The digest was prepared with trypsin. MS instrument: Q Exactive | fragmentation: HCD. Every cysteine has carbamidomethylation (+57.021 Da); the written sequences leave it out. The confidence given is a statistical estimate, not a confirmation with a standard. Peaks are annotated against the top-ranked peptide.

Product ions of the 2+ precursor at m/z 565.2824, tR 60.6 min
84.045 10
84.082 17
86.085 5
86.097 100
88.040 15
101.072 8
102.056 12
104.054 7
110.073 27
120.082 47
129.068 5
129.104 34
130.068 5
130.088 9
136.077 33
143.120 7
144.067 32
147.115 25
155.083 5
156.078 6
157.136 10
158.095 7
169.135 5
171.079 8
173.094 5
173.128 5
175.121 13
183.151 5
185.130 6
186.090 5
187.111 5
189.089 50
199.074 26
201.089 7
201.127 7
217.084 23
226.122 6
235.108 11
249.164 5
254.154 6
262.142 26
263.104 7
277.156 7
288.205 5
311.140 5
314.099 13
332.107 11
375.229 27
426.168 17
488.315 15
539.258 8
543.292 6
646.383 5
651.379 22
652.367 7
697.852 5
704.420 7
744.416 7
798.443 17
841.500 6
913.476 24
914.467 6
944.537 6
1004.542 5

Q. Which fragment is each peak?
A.
147.115: y(1) +K
262.142: y(2) +D
375.229: y(3) +L
488.315: y(4) +I
651.379: y(5) +Y
798.443: y(6) +F
913.476: y(7) +D
217.084: b(2) +DT
129.104: y(1)-H2O
130.088: y(1)-NH3
199.074: b(2)-H2O
314.099: b(3)-H2O
88.040: a(1)
189.089: a(2)
249.164: internal-YI-CO
263.104: internal-DF
277.156: internal-YI
311.140: internal-FY
426.168: internal-DFY
539.258: internal-DFYI
84.082: imm(K-NH3)
86.097: imm(L/I)
120.082: imm(F)
136.077: imm(Y)

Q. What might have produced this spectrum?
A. DTDFYILDK
Match probability: 99%

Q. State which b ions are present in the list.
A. b2.